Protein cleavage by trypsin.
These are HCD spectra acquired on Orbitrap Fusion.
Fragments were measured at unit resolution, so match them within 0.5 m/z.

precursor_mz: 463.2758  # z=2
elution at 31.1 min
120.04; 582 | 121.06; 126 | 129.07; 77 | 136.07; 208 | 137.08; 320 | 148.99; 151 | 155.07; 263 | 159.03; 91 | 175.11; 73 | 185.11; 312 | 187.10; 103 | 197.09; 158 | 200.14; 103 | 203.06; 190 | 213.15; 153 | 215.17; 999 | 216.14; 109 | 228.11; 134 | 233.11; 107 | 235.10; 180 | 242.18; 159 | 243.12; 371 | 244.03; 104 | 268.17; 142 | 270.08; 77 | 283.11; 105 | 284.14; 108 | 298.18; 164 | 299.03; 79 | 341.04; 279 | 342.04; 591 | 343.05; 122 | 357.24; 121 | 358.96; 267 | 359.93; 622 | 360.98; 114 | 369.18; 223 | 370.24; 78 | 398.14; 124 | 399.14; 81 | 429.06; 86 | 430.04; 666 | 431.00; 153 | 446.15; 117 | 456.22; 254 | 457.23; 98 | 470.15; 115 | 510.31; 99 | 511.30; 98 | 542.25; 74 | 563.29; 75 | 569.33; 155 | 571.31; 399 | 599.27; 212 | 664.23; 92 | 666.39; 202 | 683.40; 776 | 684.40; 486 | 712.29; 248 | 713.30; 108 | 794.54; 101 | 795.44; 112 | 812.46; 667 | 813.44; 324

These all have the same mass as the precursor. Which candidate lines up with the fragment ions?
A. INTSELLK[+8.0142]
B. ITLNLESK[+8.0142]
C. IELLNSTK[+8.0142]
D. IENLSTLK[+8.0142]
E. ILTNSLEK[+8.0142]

Candidate D. b and y ions matched: 6 for A, 5 for B, 7 for C, 11 for D and 4 for E.

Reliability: very strong, 99%
Annotation: 155.07 (y1); 268.17 (y2); 369.18 (y3); 456.22 (y4); 569.33 (y5); 683.40 (y6); 342.04 (y6 2+); 812.46 (y7); 243.12 (b2); 357.24 (b3); 470.15 (b4); 137.08 (y1-H2O); 666.39 (y6-NH3); 795.44 (y7-NH3); 215.17 (a2); 370.24 (y3 13C); 457.23 (y4 13C); 813.44 (y7 13C)